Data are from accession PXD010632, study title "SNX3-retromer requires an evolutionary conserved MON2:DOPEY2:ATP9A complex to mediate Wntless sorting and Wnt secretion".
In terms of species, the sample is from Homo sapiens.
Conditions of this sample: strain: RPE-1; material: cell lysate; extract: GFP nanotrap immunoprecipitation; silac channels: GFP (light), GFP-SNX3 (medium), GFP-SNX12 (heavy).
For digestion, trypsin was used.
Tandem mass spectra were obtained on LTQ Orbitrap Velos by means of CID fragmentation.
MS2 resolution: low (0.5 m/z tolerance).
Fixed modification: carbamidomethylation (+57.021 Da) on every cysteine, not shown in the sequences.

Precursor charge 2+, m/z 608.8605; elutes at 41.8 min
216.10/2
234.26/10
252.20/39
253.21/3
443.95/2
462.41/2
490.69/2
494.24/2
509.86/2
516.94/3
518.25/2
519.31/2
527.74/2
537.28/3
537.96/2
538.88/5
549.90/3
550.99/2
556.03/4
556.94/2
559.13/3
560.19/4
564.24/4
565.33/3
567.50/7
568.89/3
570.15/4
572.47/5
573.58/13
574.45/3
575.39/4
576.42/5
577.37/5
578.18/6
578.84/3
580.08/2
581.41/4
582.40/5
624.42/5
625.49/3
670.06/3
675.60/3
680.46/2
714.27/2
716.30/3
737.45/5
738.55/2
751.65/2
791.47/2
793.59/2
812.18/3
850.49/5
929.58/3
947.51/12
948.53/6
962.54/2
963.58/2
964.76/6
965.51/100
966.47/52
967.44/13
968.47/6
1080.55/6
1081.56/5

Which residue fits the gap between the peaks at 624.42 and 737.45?
Observed 113.03, residue mass 113.08, matched to leucine or isoleucine (L/I).

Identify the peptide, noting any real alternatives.
* K(+8.01)LTELGTVDPK(+8.01): confident

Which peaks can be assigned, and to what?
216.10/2 unknown
234.26/10 y2-H2O
252.20/39 y2
253.21/3 unknown
443.95/2 unknown
462.41/2 unknown
490.69/2 unknown
494.24/2 unknown
509.86/2 unknown
516.94/3 unknown
518.25/2 unknown
519.31/2 unknown
527.74/2 unknown
537.28/3 unknown
537.96/2 unknown
538.88/5 unknown
549.90/3 unknown
550.99/2 unknown
556.03/4 unknown
556.94/2 unknown
559.13/3 unknown
560.19/4 unknown
564.24/4 unknown
565.33/3 unknown
567.50/7 unknown
568.89/3 unknown
570.15/4 unknown
572.47/5 unknown
573.58/13 unknown
574.45/3 unknown
575.39/4 b5-H2O
576.42/5 b5-NH3
577.37/5 unknown
578.18/6 unknown
578.84/3 unknown
580.08/2 unknown
581.41/4 unknown
582.40/5 unknown
624.42/5 y6
625.49/3 unknown
670.06/3 unknown
675.60/3 unknown
680.46/2 unknown
714.27/2 unknown
716.30/3 unknown
737.45/5 y7
738.55/2 y7 13C
751.65/2 unknown
791.47/2 unknown
793.59/2 unknown
812.18/3 unknown
850.49/5 b8
929.58/3 unknown
947.51/12 b9-H2O
948.53/6 unknown
962.54/2 unknown
963.58/2 unknown
964.76/6 unknown
965.51/100 b9
966.47/52 b9 13C
967.44/13 unknown
968.47/6 unknown
1080.55/6 y10
1081.56/5 unknown